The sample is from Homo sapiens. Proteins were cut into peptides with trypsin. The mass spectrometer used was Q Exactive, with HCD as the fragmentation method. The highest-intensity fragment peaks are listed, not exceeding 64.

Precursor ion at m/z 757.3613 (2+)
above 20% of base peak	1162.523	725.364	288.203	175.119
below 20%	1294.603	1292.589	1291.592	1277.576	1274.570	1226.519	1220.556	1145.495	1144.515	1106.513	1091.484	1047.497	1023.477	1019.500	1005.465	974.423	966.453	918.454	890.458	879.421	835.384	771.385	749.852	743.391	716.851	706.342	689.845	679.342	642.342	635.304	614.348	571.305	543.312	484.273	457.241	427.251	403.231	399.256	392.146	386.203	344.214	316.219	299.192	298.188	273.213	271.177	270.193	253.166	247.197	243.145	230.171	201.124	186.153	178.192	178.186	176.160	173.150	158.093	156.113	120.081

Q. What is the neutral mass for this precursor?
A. Taking the proton mass 1.00728 off the m/z and then multiplying by 2 gives 1512.708 Da.

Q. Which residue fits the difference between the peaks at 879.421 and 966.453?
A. The observed gap, 87.032, agrees with the residue mass of serine (S), 87.032.

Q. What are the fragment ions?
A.
* 288.203 = y_2
* 725.364 = precursor-CH4SO^2
* 1162.523 = b_9-CH4SO
* 175.119 = y_1
* 230.171 = whole tag
* 316.219 = a_1
* 771.385 = b_6-CH4SO
* 344.214 = b_1
* 1023.477 = y_9
* 271.177 = y_2-NH3
* 679.342 = y_5
* 642.342 = b_5-CH4SO
* 1106.513 = y_10-CH4SO
* 571.305 = b_4-CH4SO
* 403.231 = y_3
* 120.081 = Imm-F
* 918.454 = b_7-CH4SO
* 1047.497 = b_8-CH4SO
* 879.421 = y_7
* 835.384 = b_6
* 392.146 = int. FED
* 158.093 = y_1-NH3
* 427.251 = b_2-CH4SO
* 1226.519 = b_9
* 966.453 = y_8
* 1005.465 = y_9-H2O
* 706.342 = b_5
* 484.273 = b_3-CH4SO
* 635.304 = b_4
* 386.203 = y_3-NH3
* 270.193 = y_2-H2O

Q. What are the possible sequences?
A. [+229.1629]-NM[+15.9949]GSAEFEDIR (0.99)

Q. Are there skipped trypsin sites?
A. No site was missed.

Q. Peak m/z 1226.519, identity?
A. The peak at m/z 1226.519 is b_9: the first 9 residues (NMGSAEFED), charge 1+.

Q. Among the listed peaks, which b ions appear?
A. b1, b4, b5, b6 and b9.

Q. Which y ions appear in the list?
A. y1, y2, y3, y5, y7, y8 and y9.